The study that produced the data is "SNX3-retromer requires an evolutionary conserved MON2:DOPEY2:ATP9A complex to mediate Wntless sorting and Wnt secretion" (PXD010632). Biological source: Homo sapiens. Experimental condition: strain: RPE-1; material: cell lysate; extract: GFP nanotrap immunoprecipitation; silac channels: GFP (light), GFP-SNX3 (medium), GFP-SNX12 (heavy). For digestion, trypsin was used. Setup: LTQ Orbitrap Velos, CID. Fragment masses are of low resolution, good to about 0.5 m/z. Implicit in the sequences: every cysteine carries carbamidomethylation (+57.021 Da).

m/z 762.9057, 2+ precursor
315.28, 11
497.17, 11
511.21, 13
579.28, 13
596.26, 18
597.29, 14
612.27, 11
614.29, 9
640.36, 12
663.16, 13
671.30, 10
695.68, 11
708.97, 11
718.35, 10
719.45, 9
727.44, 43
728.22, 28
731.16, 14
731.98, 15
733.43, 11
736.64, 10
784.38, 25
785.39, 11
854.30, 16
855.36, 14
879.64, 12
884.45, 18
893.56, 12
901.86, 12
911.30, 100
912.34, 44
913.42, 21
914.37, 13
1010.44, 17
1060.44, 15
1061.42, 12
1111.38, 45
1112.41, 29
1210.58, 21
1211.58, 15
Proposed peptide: SNIVTVGDVEEINK[Label:13C(6)15N(2)]
Reliability: 99%
Formula: C58[13C]6H109N15[15N]2O25; Share of listed intensity explained: 48%; Bond coverage: 7 of 13; Taxon: Homo sapiens; Stretches of unproven order: S1-I3, D8-V9, E11-K14
Ion assignments:
mz,ion
497.17,b5-H2O
511.21,y4
596.26,b6-H2O
614.29,b6
640.36,y5
671.30,b7
854.30,y7
911.30,y8
912.34,y8 iso1
1010.44,y9
1111.38,y10
1112.41,y10 iso1
1210.58,y11
1211.58,y11 iso1